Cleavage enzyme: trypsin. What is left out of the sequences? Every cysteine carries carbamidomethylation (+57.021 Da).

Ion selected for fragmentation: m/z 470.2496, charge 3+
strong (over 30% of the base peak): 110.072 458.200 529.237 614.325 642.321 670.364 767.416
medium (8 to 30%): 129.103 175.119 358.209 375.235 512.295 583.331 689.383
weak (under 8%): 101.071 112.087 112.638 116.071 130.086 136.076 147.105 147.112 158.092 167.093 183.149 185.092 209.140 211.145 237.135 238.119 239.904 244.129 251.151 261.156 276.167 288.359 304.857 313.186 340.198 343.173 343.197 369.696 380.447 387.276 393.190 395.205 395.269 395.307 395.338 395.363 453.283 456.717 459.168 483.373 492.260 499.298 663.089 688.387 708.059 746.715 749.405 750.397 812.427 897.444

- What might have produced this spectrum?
  - RADDAIPSAHVTR, 99%

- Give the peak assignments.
  110.072: immonium H, 112.087: immonium R-17, 158.092: y1-17, 175.119: y1, 183.149: internal IP-28, 185.092: internal PS, 209.140: internal HV-28, 211.145: internal IP, 237.135: internal HV, 276.167: y2, 343.173: b3, 358.209: y3-17, 375.235: y3, 393.190: internal PSAH, 395.205: internal SAHV, 458.200: b4, 492.260: internal PSAHV, 512.295: y4, 529.237: b5, 583.331: y5, 614.325: a6, 642.321: b6, 670.364: y6, 749.405: y7-18, 750.397: y7-17, 767.416: y7, 897.444: b9

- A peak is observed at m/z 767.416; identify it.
  m/z 767.416, ion y7, the last 7 residues (PSAHVTR), charge 1+.

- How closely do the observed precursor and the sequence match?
  Theory gives m/z 470.2479; the error is then +3.6 ppm.

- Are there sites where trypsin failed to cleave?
  1 left uncut: after R1.

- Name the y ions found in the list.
  y1, y2, y3, y4, y5, y6 and y7.